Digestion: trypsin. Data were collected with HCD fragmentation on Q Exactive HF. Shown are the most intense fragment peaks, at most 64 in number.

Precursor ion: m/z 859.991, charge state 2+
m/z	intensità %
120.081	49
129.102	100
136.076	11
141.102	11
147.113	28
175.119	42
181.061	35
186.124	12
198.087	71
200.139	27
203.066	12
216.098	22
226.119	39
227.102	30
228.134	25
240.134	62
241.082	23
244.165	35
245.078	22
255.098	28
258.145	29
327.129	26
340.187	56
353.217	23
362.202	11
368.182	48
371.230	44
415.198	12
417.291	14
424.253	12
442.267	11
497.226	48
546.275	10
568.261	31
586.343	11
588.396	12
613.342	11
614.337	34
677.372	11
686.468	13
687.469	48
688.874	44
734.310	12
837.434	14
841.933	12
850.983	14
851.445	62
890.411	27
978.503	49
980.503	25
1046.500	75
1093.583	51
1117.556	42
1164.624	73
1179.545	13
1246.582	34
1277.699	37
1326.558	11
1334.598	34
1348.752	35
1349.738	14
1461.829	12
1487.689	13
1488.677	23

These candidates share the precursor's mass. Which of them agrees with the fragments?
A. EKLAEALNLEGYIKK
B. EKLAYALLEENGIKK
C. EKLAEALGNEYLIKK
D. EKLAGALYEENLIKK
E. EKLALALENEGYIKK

E, which is EKLALALENEGYIKK. A count of matched b and y ions gives 7 for A, 7 for B, 7 for C, 7 for D and 11 for E.

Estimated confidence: very strong
Annotation: 129.102 (y1-H2O) | 136.076 (imm(Y)) | 147.113 (y1) | 240.134 (b2-H2O) | 258.145 (b2) | 353.217 (b3-H2O) | 371.230 (b3) | 424.253 (b4-H2O) | 442.267 (b4) | 850.983 (prec-H2O++) | 851.445 (y7) | 980.503 (y8) | 1093.583 (y9) | 1164.624 (y10) | 1277.699 (y11) | 1348.752 (y12) | 1461.829 (y13)